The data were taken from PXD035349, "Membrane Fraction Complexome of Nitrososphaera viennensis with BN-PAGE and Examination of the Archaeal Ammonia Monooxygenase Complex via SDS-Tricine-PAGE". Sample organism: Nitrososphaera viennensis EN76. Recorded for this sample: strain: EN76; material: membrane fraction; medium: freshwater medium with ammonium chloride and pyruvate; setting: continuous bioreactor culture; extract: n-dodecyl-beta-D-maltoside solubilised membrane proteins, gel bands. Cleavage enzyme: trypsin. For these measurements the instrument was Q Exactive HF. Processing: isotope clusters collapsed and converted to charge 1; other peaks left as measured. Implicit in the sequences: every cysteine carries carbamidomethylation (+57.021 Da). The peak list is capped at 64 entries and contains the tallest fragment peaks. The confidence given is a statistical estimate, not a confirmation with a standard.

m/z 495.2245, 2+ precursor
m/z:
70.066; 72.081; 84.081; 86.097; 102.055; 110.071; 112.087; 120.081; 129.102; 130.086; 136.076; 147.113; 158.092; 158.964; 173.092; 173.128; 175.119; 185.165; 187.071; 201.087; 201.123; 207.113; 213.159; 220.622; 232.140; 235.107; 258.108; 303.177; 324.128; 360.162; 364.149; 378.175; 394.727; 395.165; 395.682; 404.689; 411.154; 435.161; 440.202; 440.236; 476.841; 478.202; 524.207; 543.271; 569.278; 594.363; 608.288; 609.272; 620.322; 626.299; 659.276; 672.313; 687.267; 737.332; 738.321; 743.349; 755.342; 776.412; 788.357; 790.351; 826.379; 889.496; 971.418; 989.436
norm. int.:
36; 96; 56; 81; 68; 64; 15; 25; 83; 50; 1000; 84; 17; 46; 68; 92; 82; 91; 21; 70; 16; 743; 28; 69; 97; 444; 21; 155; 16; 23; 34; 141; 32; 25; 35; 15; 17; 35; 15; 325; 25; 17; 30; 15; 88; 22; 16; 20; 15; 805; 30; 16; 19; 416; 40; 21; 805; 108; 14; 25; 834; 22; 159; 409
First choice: YAEGEHAGR [0.99]
PTMs: none; Molecular formula: C41H60N14O15; Monoisotopic mass: 988.4363 Da; Taxon: Nitrososphaera viennensis; Order not shown by the fragments: none
Interpreted peaks:
- 136.076: Y immonium
- 826.379: y8
- 626.299: y6
- 755.342: y7
- 207.113: a2
- 235.107: b2
- 737.332: y7-H2O
- 989.436: parent
- 440.236: y4
- 303.177: y3
- 378.175: y7^2
- 232.140: y2
- 569.278: y5
- 175.119: y1
- 201.087: AE internal
- 220.622: y4^2
- 102.055: E immonium
- 173.092: AE-CO internal
- 110.071: H immonium
- 738.321: y7-NH3
- 364.149: b3
- 659.276: a6
- 395.165: GEHA internal
- 187.071: EG internal
- 258.108: AEG internal
- 609.272: y6-NH3
- 687.267: b6
- 158.092: y1-NH3
- 324.128: GEH internal
- 608.288: y6-H2O
- 112.087: R-NH3 immonium
- 404.689: y8-H2O^2